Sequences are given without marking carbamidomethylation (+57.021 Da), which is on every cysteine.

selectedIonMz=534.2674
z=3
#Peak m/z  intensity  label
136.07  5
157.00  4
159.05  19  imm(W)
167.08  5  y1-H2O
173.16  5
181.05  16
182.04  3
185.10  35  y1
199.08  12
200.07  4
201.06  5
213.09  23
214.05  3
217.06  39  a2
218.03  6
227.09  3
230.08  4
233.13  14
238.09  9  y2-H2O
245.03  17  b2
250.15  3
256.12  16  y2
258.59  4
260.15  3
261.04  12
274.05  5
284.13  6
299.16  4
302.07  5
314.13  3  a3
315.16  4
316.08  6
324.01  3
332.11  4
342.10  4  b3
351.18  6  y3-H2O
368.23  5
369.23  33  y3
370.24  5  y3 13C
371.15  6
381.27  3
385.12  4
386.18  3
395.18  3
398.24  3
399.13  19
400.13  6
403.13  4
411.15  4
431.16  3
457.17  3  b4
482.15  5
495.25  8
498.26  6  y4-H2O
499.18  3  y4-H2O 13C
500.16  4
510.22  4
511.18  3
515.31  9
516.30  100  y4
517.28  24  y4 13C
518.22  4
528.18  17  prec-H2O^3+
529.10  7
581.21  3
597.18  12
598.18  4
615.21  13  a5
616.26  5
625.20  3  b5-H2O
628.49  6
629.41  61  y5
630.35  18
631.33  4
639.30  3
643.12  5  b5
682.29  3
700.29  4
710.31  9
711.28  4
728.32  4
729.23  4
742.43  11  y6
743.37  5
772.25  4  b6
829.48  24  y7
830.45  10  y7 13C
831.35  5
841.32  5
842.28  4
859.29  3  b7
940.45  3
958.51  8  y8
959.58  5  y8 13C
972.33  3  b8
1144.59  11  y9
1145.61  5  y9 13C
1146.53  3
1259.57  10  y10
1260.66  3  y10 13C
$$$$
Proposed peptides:
- DEPDWESLIFLAR[Label:13C(6)15N(4)] - 0.99
Modified residues: a heavy SILAC label on R13
Calculated monoisotopic mass: 1599.7808 Da
Matched intensity: 58%
From protein: GMP synthase [glutamine-hydrolyzing] (GMPS, P49915)
Position in protein: 536-548
Measured neutral mass: 1599.780 Da

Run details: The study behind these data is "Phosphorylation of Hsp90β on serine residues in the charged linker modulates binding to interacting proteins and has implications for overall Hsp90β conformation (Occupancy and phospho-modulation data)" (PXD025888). Sample species: Homo sapiens. Instrument = Orbitrap Fusion. Expect fragment mass errors of up to 0.5 m/z.